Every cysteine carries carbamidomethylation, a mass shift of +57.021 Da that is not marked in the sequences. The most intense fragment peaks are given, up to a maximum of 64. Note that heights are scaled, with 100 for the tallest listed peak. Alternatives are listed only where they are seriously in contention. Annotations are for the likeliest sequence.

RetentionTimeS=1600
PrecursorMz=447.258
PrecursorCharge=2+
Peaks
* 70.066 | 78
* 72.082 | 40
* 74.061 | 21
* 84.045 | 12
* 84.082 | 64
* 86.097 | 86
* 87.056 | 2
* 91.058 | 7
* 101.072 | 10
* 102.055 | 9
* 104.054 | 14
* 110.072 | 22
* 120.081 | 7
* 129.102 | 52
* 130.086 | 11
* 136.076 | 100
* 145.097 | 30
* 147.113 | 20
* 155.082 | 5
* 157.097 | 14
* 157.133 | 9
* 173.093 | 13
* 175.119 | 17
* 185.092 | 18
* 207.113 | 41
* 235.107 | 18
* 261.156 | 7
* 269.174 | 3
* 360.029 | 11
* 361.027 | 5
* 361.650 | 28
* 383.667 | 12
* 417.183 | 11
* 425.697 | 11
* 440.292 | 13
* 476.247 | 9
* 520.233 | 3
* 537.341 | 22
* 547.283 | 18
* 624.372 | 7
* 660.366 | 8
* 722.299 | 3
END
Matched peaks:
147.113: y1+ +K
440.292: y4+ +PPV
537.341: y5+ +P
269.174: y5++
624.372: y6+ +S
173.093: b2+ +TA
129.102: y1-H2O+
130.086: y1-NH3+
155.082: b2-H2O+
74.061: a1+
145.097: a2+
70.066: imm P
72.082: imm V
84.082: imm K-NH3
Candidate peptides:
1. TAPSPPPVK (99%)
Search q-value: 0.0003; Precursor neutral mass: 892.501 Da; Order taken from the database: T1-A2, P6-V8

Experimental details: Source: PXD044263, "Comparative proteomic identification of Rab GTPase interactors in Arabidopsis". The biological material was derived from Arabidopsis thaliana. Experimental condition: strain: Col-0; material: roots; treatment: naphthyl acetic acid; dose: 5 µM; time: 3 days after treatment (17 days growth); medium: 0.3x Murashige and Skoog, 1% sucrose, liquid; extract: anti-GFP co-immunoprecipitation of crosslinked microsomes. Proteins were digested with trypsin. The instrument in this experiment was Q Exactive.